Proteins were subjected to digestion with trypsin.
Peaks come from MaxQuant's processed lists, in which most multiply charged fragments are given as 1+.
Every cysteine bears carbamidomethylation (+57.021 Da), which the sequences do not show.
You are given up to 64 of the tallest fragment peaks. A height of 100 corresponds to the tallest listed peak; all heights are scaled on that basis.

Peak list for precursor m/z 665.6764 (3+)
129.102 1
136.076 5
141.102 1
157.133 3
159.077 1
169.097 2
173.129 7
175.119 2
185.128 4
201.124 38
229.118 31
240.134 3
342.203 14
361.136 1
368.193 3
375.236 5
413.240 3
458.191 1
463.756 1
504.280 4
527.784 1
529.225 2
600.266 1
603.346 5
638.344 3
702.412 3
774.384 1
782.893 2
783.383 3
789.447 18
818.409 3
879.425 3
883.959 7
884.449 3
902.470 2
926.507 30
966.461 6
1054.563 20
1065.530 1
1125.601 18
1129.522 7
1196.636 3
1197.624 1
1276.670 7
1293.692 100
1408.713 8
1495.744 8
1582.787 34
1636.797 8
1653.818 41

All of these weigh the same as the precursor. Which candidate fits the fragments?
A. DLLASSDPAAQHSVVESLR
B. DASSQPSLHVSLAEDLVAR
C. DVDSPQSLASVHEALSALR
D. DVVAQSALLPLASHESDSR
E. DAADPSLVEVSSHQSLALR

Answer: A (DLLASSDPAAQHSVVESLR).

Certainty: 99%
Peak labels:
* 175.119 = y1
* 375.236 = y3
* 504.280 = y4
* 603.346 = y5
* 702.412 = y6
* 789.447 = y7
* 926.507 = y8
* 463.756 = y8++
* 1054.563 = y9
* 527.784 = y9++
* 1125.601 = y10
* 1196.636 = y11
* 1293.692 = y12
* 1408.713 = y13
* 1495.744 = y14
* 1582.787 = y15
* 1653.818 = y16
* 883.959 = y17++
* 229.118 = b2
* 342.203 = b3
* 413.240 = b4
* 1276.670 = y12-NH3
* 638.344 = y12-H2O++
* 782.893 = y15-H2O++
* 783.383 = y15-NH3++
* 1636.797 = y16-NH3
* 818.409 = y16-H2O++
* 201.124 = a2
* 141.102 = internal-PA-CO
* 157.133 = internal-LA-CO
* 159.077 = internal-AS
* 169.097 = internal-PA
* 185.128 = internal-LA
* 240.134 = internal-PAA
* 361.136 = internal-ASSD
* 368.193 = internal-PAAQ